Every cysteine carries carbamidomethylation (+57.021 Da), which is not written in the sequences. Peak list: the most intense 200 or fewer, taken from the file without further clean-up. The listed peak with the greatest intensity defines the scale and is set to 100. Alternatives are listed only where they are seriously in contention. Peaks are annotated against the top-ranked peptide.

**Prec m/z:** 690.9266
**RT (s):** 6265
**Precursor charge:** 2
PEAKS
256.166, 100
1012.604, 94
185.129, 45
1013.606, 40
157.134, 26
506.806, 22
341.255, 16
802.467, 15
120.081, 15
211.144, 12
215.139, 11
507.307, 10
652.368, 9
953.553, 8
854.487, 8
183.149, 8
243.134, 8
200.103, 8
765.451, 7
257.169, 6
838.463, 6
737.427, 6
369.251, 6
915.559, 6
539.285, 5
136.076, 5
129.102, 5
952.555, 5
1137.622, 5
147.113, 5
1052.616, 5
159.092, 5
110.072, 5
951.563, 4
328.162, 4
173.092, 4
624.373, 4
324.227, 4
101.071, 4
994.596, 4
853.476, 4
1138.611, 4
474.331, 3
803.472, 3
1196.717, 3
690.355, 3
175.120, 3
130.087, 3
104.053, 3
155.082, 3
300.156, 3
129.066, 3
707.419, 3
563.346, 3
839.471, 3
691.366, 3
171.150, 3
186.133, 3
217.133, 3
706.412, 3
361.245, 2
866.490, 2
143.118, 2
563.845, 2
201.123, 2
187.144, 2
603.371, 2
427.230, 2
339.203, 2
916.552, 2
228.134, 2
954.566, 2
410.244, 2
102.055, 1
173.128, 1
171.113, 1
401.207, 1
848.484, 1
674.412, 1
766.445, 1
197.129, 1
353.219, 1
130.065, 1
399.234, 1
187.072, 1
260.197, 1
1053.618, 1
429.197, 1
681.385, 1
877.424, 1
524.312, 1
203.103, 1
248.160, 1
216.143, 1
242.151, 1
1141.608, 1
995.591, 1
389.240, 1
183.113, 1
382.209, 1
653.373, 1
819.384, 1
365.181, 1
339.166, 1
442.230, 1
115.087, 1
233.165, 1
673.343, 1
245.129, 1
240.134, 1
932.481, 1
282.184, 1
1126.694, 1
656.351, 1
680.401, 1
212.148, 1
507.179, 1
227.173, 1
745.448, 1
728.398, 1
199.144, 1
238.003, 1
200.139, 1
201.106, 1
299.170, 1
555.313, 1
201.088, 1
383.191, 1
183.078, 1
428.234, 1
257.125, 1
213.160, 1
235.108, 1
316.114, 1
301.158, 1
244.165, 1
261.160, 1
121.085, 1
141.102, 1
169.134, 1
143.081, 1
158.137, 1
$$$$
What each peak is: 147.11 = y1 +K, 248.16 = y2 +T, 361.25 = y3 +L, 474.33 = y4 +L, 603.37 = y5 +E, 674.41 = y6 +A, 745.45 = y7 +A, 802.47 = y8 +G, 915.56 = y9 +L, 1012.60 = y10 +P, 506.81 = y10(2+), 563.35 = y11(2+) +I, 1196.72 = y12 +A, 185.13 = b2 +AL, 256.17 = b3 +A, 369.25 = b4 +I, 129.10 = y1-H2O, 130.09 = y1-NH3, 994.60 = y10-H2O, 157.13 = a2, 341.26 = a4, 101.07 = int GA-CO, 115.09 = int AA-CO, 129.07 = int GA, 143.08 = int AA, 143.12 = int LG-CO, 171.11 = int LG, 173.09 = int AE-CO, 183.08 = int AE-H2O, 183.15 = int IP-CO, 187.14 = int LT-CO, 197.13 = int LT-H2O, 200.10 = int GAA, 201.09 = int AE, 211.14 = int IP, 215.14 = int LT, 227.17 = int LL, 242.15 = int LGA, 243.13 = int EL, 282.18 = int AIP, 324.23 = int IPL, 339.20 = int PLGA, 539.29 = int PLGAAE, 102.06 = imm E, 158.14 = a2 13C, 186.13 = b2 13C, 201.11 = int GAA 13C, 212.15 = int IP 13C, 216.14 = int LT 13C, 257.17 = b3 13C, 507.31 = y10(2+) 13C, 563.85 = y11(2+) 13C, 803.47 = y8 13C, 995.59 = y10-H2O 13C, 1013.61 = y10 13C
Best candidate: ALAIPLGAAELLTK (99%)
Modifications: none | Bonds covered: 12 of 13 | Order not shown by the fragments: A1-L2

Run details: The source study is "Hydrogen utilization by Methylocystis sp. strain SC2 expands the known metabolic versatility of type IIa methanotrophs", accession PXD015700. Organism(s): Methylocystis hydrogenophila. Experimental condition: strain: SC2; material: cells. The protease used was trypsin. The measurements were made on Q Exactive.